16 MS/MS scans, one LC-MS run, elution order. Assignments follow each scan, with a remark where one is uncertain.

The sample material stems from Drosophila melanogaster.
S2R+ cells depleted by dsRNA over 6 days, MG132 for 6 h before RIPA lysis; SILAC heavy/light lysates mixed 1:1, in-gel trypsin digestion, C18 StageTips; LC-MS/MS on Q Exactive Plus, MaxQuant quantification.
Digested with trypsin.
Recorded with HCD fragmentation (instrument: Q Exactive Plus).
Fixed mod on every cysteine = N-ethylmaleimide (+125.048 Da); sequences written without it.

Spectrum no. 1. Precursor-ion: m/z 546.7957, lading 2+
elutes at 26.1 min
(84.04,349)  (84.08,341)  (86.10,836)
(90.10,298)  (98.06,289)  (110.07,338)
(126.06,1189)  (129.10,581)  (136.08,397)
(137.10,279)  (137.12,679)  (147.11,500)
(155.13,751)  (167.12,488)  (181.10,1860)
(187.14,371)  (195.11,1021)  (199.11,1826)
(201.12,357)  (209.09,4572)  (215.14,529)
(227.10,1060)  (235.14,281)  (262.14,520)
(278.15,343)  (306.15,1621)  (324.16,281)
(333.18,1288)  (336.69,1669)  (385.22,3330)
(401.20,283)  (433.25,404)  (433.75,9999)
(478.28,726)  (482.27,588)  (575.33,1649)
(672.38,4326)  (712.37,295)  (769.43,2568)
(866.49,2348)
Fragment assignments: 155.13 y1 +K[Label:13C(6)15N(2)], 478.28 y4 +PPE, 575.33 y5 +P, 672.38 y6 +P, 336.69 y6^2+, 769.43 y7 +P, 385.22 y7^2+, 866.49 y8 +P, 433.75 y8^2+, 482.27 y9^2+ +P, 227.10 b2 +EP, 324.16 b3 +P, 712.37 b7, 137.12 y1-H2O, 209.09 b2-H2O, 306.15 b3-H2O, 199.11 a2, 167.12 internal-PP-CO, 195.11 internal-PP, 84.04 Imm-E-H2O
Call: EPPPPPPPEK[Label:13C(6)15N(2)]
How sure: very strong, 99%
Calculated mass: 1091.5743 Da
Intensity explained: 78%
Order not shown by the fragments: P8-E9

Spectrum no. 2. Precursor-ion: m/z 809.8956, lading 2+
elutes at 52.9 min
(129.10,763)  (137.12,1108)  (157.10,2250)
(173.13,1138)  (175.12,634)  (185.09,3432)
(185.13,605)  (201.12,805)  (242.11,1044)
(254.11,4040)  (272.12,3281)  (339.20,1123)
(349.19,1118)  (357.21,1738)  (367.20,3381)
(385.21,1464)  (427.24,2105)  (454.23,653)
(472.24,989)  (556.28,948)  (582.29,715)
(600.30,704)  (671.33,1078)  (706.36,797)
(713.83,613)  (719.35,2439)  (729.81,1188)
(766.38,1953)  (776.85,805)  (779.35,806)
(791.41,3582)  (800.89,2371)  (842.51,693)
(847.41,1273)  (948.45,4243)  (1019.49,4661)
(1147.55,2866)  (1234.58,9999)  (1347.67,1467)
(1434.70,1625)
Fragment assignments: 427.24 y5, 556.28 y6 +E, 719.35 y7 +Y, 847.41 y8 +Q, 948.45 y9 +T, 1019.49 y10 +A, 1147.55 y11 +Q, 1234.58 y12 +S, 1347.67 y13 +I, 1434.70 y14 +S, 766.38 y15^2+ +P, 185.09 b2 +SP, 272.12 b3 +S, 385.21 b4 +I, 472.24 b5 +S, 600.30 b6 +Q, 671.33 b7 +A, 137.12 y1-H2O, 254.11 b3-H2O, 367.20 b4-H2O, 454.23 b5-H2O, 582.29 b6-H2O, 157.10 a2, 357.21 a4, 800.89 parent-H2O^2+, 173.13 internal-SI-CO, 201.12 internal-SI
Call: SPSISQATQYEGGGTK[Label:13C(6)15N(2)]
How sure: very strong, 99%
Calculated mass: 1617.7726 Da
Intensity explained: 82%
Order not shown by the fragments: G12-K16

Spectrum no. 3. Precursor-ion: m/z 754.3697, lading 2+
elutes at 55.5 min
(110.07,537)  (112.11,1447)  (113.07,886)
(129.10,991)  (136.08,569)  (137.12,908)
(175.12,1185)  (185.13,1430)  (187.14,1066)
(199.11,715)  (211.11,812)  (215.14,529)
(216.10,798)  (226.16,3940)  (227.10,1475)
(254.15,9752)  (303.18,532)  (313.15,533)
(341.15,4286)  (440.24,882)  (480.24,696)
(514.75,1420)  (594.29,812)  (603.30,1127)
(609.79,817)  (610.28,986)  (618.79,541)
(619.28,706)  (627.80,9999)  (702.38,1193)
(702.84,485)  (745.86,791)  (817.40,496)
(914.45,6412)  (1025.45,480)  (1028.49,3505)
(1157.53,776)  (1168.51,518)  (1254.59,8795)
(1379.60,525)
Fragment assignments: 175.12 y1 +R, 303.18 y2 +Q, 440.24 y3 +H, 603.30 y4 +Y, 817.40 y6 +DV, 914.45 y7 +P, 1028.49 y8 +N, 514.75 y8^2+, 1157.53 y9 +E, 1254.59 y10 +P, 627.80 y10^2+, 254.15 b2 +[Delta:H(2)C(2)]-LN, 480.24 b4 +PE, 594.29 b5 +N, 618.79 y10-H2O^2+, 619.28 y10-NH3^2+, 112.11 a1, 226.16 a2, 745.86 parent-NH3^2+, 199.11 internal-PE-CO, 227.10 internal-PE, 341.15 internal-NPE, 110.07 Imm-H, 136.08 Imm-Y
Call: [Delta:H(2)C(2)]-LNPENPDVYHQR
How sure: strong, 85%
Next best: other [very weak, 15%]
Calculated mass: 1506.7215 Da
Intensity explained: 83%
Order not shown by the fragments: L1-N2, D7-V8

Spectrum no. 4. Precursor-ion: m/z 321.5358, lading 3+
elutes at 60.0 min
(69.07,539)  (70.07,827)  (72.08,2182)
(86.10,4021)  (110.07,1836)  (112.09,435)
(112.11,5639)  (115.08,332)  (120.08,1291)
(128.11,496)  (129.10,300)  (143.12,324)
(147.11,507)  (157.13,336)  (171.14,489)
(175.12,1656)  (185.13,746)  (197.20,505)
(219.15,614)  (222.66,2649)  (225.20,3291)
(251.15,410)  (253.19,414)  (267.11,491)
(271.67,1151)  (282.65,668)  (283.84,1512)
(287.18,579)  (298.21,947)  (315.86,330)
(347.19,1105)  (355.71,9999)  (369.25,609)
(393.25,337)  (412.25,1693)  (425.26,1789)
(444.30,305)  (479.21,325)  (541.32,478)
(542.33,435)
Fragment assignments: 175.12 y1 +R, 444.30 y3 +LR, 222.66 y3^2+, 287.18 y4^2+ +E, 355.71 y5^2+ +H, 412.25 y6^2+ +L, 253.19 b2 +[Delta:H(2)C(2)]-IL, 347.19 y5-NH3^2+, 112.11 a1, 225.20 a2, 315.86 parent-NH3^3+, 251.15 internal-LH, 267.11 internal-HE, 86.10 Imm-L/I, 110.07 Imm-H, 112.09 Imm-R-NH3
Call: [Delta:H(2)C(2)]-ILHELRR
How sure: strong, 85%
Next best: other [very weak, 15%]
Calculated mass: 961.5821 Da
Intensity explained: 66%
Order not shown by the fragments: L5-R6

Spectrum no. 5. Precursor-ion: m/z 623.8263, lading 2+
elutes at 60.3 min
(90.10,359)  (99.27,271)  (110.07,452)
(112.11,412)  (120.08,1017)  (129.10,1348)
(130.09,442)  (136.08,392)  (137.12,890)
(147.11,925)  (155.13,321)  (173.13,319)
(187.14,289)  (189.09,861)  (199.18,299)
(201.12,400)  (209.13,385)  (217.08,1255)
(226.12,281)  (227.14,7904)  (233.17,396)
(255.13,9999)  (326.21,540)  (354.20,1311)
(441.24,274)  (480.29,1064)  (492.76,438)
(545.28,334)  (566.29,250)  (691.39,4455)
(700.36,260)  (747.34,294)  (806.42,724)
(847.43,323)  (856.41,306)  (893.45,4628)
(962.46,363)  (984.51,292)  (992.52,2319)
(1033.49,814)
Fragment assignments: 147.11 y1 +K, 480.29 y4 +PHV, 691.39 y6 +PN, 806.42 y7 +D, 893.45 y8 +S, 992.52 y9 +V, 255.13 b2 +[Delta:H(2)C(2)]-DL, 354.20 b3 +V, 441.24 b4 +S, 129.10 y1-H2O, 130.09 y1-NH3, 227.14 a2, 326.21 a3, 545.28 internal-PNPHV, 110.07 Imm-H
Call: [Delta:H(2)C(2)]-DLVSDPNPHVK
How sure: moderate, 80%
Next best: other [very weak, 20%]

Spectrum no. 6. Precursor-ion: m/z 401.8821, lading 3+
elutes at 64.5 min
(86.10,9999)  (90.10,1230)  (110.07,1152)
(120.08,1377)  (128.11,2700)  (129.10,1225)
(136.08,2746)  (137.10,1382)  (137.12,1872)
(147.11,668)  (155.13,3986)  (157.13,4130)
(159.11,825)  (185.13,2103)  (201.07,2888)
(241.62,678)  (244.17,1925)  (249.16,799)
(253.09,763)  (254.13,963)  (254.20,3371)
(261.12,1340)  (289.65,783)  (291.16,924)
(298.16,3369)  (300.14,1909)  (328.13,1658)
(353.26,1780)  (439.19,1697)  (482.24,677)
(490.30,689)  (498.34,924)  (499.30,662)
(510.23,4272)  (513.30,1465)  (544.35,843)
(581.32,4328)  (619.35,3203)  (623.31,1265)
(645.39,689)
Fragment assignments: 155.13 y1 +K[Label:13C(6)15N(2)], 254.20 y2 +V, 353.26 y3 +V, 581.32 y4 +C, 291.16 y4^2+, 439.19 b4, 510.23 b5 +A, 623.31 b6 +L, 137.12 y1-H2O, 159.11 a2, 482.24 a5, 157.13 internal-AL-CO, 185.13 internal-AL, 253.09 internal-HD, 300.14 internal-CV-CO, 328.13 internal-CV, 86.10 Imm-L/I, 110.07 Imm-H
Call: SVHDALCVVK[Label:13C(6)15N(2)]
How sure: very strong, 99%
Calculated mass: 1202.6209 Da
Intensity explained: 59%
Order not shown by the fragments: S1-D4

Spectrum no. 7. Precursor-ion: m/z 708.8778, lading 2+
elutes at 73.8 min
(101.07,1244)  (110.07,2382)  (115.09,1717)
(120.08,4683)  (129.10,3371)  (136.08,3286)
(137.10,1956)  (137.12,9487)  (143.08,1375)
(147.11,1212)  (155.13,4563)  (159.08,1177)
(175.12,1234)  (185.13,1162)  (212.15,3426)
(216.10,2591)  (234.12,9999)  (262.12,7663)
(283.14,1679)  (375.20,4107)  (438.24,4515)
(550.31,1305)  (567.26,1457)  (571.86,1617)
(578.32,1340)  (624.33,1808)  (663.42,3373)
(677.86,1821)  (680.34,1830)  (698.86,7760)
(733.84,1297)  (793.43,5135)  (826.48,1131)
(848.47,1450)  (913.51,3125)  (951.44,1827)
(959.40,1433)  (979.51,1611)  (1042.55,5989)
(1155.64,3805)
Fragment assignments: 155.13 y1 +K[Label:13C(6)15N(2)], 212.15 y2 +G, 438.24 y4 +PE, 624.33 y5 +W, 216.10 b2 +SQ, 567.26 b5 +VDH, 680.34 b6 +I, 793.43 b7 +I, 979.51 b8 +W, 137.12 y1-H2O, 550.31 internal-HIIW, 101.07 Imm-Q, 110.07 Imm-H
Call: SQVDHIIWPEGK[Label:13C(6)15N(2)]
How sure: strong, 90%
Calculated mass: 1415.7289 Da
Intensity explained: 34%
Order not shown by the fragments: S1-Q2, V3-H5, P9-E10

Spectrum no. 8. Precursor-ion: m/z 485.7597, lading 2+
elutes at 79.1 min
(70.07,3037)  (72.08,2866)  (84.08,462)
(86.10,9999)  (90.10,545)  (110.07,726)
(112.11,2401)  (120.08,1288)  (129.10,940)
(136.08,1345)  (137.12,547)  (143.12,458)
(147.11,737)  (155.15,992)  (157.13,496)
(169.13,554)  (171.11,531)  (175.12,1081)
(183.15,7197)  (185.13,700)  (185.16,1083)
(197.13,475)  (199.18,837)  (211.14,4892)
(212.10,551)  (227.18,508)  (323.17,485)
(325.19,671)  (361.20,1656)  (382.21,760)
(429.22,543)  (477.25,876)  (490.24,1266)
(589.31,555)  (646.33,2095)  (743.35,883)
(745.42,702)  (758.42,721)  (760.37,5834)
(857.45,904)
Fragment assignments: 175.12 y1 +R, 361.20 y2 +W, 490.24 y3 +E, 589.31 y4 +V, 646.33 y5 +G, 760.37 y6 +N, 211.14 b2 +[Delta:H(2)C(2)]-LA, 325.19 b3 +N, 382.21 b4 +G, 743.35 y6-NH3, 112.11 a1, 183.15 a2, 477.25 parent-NH3^2+, 72.08 Imm-V, 86.10 Imm-L/I
Call: [Delta:H(2)C(2)]-LANGVEWR
How sure: moderate, 80%
Next best: other [very weak, 20%]

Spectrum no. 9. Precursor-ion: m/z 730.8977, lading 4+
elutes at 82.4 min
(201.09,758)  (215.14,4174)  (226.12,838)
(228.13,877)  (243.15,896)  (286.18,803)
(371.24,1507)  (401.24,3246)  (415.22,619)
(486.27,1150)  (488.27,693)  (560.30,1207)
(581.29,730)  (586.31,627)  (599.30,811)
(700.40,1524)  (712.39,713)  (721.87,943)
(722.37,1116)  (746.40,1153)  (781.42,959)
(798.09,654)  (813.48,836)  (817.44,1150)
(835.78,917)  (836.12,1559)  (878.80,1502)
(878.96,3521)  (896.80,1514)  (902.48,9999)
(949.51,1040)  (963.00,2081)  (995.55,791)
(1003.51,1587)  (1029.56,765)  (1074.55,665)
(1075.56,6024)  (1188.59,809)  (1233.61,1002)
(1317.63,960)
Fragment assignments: 560.30 y5, 746.40 y7 +SV, 817.44 y8 +A, 1003.51 y10 +GE, 1074.55 y11 +A, 1188.59 y12 +N, 1317.63 y13 +E, 878.96 y17^2+, 586.31 y17^3+, 963.00 y19^2+ +PA, 1075.56 y22^2+ +PGA, 798.09 y24^3+ +NK, 835.78 y25^3+ +L, 878.80 y26^3+ +E, 902.48 y27^3+ +A, 215.14 b2 +TI, 286.18 b3 +A, 415.22 b4 +E, 995.55 b10, 201.09 internal-AE, 226.12 internal-PGA, 228.13 internal-LN, 243.15 internal-NK, 836.12 y25^3+ iso1
Call: TIAELNKPGAPAPTLKENAGEASVANLDK as its M+1 isotope
How sure: strong, 90%
Calculated mass: 2918.5349 Da
Intensity explained: 70%
Order not shown by the fragments: T1-I2, N6-K7, P8-A10, P11-A12, P13-K16, G20-E21, S23-V24, A25-K29

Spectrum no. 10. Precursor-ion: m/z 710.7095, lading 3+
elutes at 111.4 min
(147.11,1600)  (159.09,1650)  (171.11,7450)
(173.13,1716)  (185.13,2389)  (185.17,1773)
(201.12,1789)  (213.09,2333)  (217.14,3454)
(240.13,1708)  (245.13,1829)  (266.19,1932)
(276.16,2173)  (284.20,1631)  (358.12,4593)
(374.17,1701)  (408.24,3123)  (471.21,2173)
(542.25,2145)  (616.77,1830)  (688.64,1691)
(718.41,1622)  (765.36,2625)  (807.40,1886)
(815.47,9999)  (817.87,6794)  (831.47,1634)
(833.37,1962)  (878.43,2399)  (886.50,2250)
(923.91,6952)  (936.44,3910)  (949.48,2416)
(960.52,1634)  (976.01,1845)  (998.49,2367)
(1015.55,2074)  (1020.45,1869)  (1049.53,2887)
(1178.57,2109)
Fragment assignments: 185.13 y1 +R[Label:13C(6)15N(4)], 718.41 y6, 815.47 y7 +P, 408.24 y7^2+, 886.50 y8 +A, 1015.55 y9 +E, 245.13 b2-H2O, 998.49 b9-H2O
Call: YVDHVSTLTVEAPYASVLR[Label:13C(6)15N(4)]
How sure: strong, 90%
Calculated mass: 2129.1032 Da
Intensity explained: 23%
Order not shown by the fragments: Y1-V10, Y14-L18

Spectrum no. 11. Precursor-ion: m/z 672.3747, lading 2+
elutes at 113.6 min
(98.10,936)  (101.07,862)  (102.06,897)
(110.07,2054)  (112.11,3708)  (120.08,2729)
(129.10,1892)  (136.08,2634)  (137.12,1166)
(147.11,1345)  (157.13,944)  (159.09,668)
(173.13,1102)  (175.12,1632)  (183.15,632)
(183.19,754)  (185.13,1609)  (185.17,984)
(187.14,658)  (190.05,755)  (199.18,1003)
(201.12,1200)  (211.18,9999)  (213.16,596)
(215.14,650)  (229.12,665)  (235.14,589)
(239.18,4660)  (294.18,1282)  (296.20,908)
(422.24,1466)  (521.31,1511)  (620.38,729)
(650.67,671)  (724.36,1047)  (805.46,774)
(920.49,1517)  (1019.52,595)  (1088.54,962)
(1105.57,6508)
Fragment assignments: 147.11 y1 +K, 294.18 y2 +F, 422.24 y3 +Q, 521.31 y4 +V, 620.38 y5 +V, 805.46 y7 +NA, 920.49 y8 +D, 1105.57 y10 +GQ, 239.18 b2 +[Delta:H(2)C(2)]-VL, 296.20 b3 +G, 724.36 b7, 129.10 y1-H2O, 1088.54 y10-NH3, 98.10 a1, 211.18 a2, 101.07 Imm-Q, 120.08 Imm-F
Call: [Delta:H(2)C(2)]-VLGQDNAVVQFK
How sure: moderate, 65%
Next best: other [very weak, 35%]

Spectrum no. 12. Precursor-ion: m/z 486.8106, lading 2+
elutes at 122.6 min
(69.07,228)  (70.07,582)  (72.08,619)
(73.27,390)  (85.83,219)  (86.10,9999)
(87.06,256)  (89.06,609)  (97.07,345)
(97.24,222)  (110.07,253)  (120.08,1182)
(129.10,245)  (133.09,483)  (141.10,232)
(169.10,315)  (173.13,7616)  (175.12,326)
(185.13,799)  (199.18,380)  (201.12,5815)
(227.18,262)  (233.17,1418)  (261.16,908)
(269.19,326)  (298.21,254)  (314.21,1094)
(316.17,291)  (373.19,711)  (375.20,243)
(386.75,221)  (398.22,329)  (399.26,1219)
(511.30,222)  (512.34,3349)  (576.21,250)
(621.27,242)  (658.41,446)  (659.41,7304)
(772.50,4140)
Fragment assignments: 185.13 y1 +R[Label:13C(6)15N(4)], 298.21 y2 +L, 399.26 y3 +T, 512.34 y4 +I, 659.41 y5 +F, 772.50 y6 +I, 386.75 y6^2+, 201.12 b2 +SL, 314.21 b3 +I, 173.13 a2, 199.18 internal-LI-CO, 227.18 internal-LI, 233.17 internal-IF-CO, 261.16 internal-IF, 86.10 Imm-L/I, 120.08 Imm-F
Call: SLIFITLR[Label:13C(6)15N(4)]
How sure: very strong, 99%
Calculated mass: 971.6043 Da
Intensity explained: 85%
Order not shown by the fragments: S1-L2

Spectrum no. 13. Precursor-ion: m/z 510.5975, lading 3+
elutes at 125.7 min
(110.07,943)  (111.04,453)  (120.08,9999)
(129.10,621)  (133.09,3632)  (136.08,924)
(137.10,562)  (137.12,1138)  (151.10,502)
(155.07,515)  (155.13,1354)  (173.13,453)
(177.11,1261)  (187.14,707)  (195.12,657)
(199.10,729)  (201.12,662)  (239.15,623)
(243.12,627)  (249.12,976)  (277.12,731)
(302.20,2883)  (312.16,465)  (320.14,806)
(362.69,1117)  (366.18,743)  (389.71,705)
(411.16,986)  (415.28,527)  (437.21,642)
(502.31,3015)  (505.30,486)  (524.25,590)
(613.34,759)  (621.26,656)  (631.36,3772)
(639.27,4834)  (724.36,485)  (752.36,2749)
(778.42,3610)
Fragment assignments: 155.13 y1 +K[Label:13C(6)15N(2)], 302.20 y2 +F, 415.28 y3 +I, 502.31 y4 +S, 631.36 y5 +E, 778.42 y6 +F, 389.71 y6^2+, 366.18 b3 +VEH, 437.21 b4 +A, 524.25 b5 +S, 639.27 b6 +D, 320.14 b6^2+, 752.36 b7 +I, 137.12 y1-H2O, 613.34 y5-H2O, 621.26 b6-H2O, 201.12 a2, 724.36 a7, 249.12 internal-FE-CO, 277.12 internal-FE, 411.16 internal-HASD, 110.07 Imm-H, 120.08 Imm-F
Call: VEHASDIFESIFK[Label:13C(6)15N(2)]
How sure: very strong, 99%
Calculated mass: 1528.7653 Da
Intensity explained: 75%
Order not shown by the fragments: V1-H3

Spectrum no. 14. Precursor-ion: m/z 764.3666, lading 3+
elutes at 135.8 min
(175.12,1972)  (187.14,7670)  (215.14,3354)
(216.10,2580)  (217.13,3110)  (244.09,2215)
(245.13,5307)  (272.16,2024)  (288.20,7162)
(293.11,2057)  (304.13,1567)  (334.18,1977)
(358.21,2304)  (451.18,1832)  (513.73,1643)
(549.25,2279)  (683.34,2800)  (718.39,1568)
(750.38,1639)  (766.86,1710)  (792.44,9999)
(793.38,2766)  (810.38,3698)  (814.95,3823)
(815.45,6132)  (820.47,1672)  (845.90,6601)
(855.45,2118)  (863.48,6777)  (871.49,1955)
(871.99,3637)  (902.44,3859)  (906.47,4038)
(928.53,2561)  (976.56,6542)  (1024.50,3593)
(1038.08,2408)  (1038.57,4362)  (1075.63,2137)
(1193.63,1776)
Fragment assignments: 175.12 y1 +R, 288.20 y2 +L, 718.39 y5 +IW[Oxidation]D, 855.45 y6 +H, 766.86 y13^2+, 810.38 y14^2+ +S, 845.90 y15^2+ +A, 902.44 y16^2+ +I, 1024.50 y18^2+ +PF, 683.34 y18^3+, 244.09 b2 +NE, 216.10 a2, 272.16 internal-IAS, 334.18 internal-GYL, 358.21 internal-PFI
Call: NEPFIASGGDDGYLHIW[Oxidation]DLR
How sure: weak, 40%
Next best: other [weak, 60%]

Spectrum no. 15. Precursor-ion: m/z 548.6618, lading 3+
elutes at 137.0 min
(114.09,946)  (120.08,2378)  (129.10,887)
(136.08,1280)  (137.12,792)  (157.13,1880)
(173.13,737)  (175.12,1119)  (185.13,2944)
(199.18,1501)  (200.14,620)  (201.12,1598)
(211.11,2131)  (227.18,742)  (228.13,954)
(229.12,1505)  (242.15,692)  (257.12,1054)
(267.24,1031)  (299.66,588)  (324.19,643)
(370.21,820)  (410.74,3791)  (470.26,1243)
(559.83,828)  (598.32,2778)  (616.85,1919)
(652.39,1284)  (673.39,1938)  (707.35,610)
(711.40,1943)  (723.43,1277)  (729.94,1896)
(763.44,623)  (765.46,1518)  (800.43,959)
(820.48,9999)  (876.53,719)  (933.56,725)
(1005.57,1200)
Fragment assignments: 175.12 y1 +R, 652.39 y6, 723.43 y7 +A, 820.48 y8 +P, 410.74 y8^2+, 933.56 y9 +I, 229.12 b2 +[Acetyl]-VS, 470.26 b4 +IQ, 598.32 b5 +Q, 711.40 b6 +I, 211.11 b2-H2O, 324.19 b3-H2O, 114.09 a1, 201.12 a2, 199.18 internal-II-CO, 227.18 internal-II, 228.13 internal-GGL, 242.15 internal-IQ, 257.12 internal-QQ, 370.21 internal-IQQ
Call: [Acetyl]-VSIQQIIPAGGLHIR
How sure: strong, 90%
Calculated mass: 1642.9519 Da
Intensity explained: 59%
Order not shown by the fragments: V1-S2, I3-Q4, G10-I14

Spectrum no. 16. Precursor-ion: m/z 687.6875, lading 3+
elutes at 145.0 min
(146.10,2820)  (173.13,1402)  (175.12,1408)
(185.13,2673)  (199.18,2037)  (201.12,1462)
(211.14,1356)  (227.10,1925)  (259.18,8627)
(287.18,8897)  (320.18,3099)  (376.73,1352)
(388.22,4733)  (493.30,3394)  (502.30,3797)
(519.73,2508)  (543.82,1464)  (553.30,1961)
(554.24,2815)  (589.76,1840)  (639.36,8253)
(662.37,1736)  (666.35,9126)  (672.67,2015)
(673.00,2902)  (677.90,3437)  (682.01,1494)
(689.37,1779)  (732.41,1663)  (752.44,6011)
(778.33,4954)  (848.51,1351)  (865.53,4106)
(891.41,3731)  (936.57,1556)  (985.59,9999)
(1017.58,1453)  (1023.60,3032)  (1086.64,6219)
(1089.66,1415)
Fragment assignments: 185.13 y1 +R[Label:13C(6)15N(4)], 502.30 y4 +FVA, 639.36 y5 +H, 320.18 y5^2+, 752.44 y6 +L, 376.73 y6^2+, 865.53 y7 +L, 936.57 y8 +A, 1023.60 y9 +S, 778.33 b6, 891.41 b7 +L, 519.73 b8^2+ +M[Oxidation], 848.51 y7-NH3, 554.24 b9-H2O^2+, 589.76 b10-H2O^2+, 666.35 parent-CH4SO^3+, 682.01 parent-NH3^3+
Call: CQHANVLM[Oxidation]SALLHFVAR[Label:13C(6)15N(4)]
How sure: very strong, 99%
Calculated mass: 2060.0323 Da
Intensity explained: 45%
Order not shown by the fragments: C1-V6, F14-A16